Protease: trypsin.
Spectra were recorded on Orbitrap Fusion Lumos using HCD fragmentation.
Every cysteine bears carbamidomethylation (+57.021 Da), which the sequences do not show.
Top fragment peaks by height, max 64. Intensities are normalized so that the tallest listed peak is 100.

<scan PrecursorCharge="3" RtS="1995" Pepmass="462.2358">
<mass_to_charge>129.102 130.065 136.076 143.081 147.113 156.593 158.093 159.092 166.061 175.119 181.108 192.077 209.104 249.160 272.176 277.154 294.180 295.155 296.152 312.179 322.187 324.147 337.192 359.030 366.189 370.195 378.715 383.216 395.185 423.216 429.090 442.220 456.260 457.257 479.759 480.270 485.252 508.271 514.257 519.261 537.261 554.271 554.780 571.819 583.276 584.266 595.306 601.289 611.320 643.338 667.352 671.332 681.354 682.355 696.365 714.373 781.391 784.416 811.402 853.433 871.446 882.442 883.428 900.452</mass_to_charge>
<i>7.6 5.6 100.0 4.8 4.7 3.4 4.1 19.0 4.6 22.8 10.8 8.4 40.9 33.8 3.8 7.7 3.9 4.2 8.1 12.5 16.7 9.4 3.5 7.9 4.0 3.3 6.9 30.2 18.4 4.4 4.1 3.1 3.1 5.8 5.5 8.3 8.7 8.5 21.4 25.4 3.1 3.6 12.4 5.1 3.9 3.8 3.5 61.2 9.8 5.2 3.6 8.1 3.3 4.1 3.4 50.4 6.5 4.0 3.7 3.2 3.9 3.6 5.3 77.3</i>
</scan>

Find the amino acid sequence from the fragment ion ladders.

The neutral mass is 1383.686 Da for the 3+ precursor at m/z 462.2358.

y ions in order from the C-terminus, measured from water plus a proton (19.018):
y1 175.119: +156.101 = R
y2 312.179: +137.060 = H
y3 383.216: +71.037 = A
y4 514.257: +131.041 = M
y5 601.289: +87.032 = S
y6 714.373: +113.084 = L/I
y7 900.452: +186.079 = W
Going from the last y ion to the whole peptide (MH+): 484.24 = a gap, not read here

b ladder (N-terminus first), start = proton (1.007):
b2 277.154: +276.147 = a gap that could be L/I + Y
b4 485.252: +208.098 = a gap that could be A + H
b5 671.332: +186.080 = W
b6 784.416: +113.084 = L/I
b7 871.446: +87.030 = S

From these steps alone: {276.147}{208.098}WLSMAHR. I and L are not distinguished.

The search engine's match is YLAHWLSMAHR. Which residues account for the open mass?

The gap of 276.147 is YL, calculated 276.147.
The gap of 208.098 is AH, calculated 208.096.
The peptide's calculated mass is 1383.687 Da.

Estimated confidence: 99%
Assignments:
y1	175.119
y2	312.179
y2++	156.593
y3	383.216
y4	514.257
y5	601.289
y6	714.373
y7	900.452
y8++	519.261
y9++	554.780
y10++	611.320
b2	277.154
b4	485.252
b5	671.332
b6	784.416
b7	871.446
b9++	537.261
y1-NH3	158.093
y2-NH3	295.155
y3-NH3	366.189
y5-H2O	583.276
y5-NH3	584.266
y6-H2O	696.365
y7-H2O	882.442
y7-NH3	883.428
y7-NH3++	442.220
b7-H2O	853.433
a2	249.160
a4	457.257
a5	643.338
internal AH-CO	181.108
internal AH	209.104
internal HW-CO	296.152
internal LAH	322.187
internal HW	324.147
internal AHW	395.185
internal LAHW	508.271
immonium Y	136.076
immonium W	159.092